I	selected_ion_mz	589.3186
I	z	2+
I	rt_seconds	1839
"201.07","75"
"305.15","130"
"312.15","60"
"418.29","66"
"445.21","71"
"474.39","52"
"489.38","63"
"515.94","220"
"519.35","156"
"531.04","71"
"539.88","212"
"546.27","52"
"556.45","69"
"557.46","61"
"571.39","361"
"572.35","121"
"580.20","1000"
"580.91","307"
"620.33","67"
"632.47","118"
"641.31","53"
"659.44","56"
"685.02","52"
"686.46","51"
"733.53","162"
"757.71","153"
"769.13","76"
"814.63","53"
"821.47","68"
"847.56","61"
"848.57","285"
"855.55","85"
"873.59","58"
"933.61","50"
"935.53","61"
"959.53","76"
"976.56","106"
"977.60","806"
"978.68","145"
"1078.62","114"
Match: VTEDTLTISAK [0.99]
Modified residues: none; Molecular formula: C50H88N12O20; Precursor mass error: -1.0 ppm; Matched intensity: 64%; Bond coverage: 8 of 10; Neutral mass: 1176.623 Da; Order not shown by the fragments: S9-K11
Marked peaks:
ion	m/z
y3	305.15
y4	418.29
y5	519.35
y6	632.47
y7	733.53
y8	848.57
y9	977.60
y9++	489.38
y10	1078.62
y10++	539.88
b4	445.21
b5	546.27
b6	659.44
b8	873.59
y9-H2O	959.53
b3-H2O	312.15
b6-H2O	641.31
b8-H2O	855.55
precursor-H2O++	580.20
y9 iso1	978.68

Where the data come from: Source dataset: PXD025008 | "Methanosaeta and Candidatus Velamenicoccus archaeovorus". Sample details: run type: fraction series; organism: Methanosaeta and Candidatus Velamenicoccus archaeovorus (enrichment culture); material: cells; medium: methanogenic medium with limonene as carbon source; fraction: gel slice 10. Digestion: trypsin. Setup: LTQ Orbitrap Velos, CID. Fragment masses are of low resolution, good to about 0.5 m/z.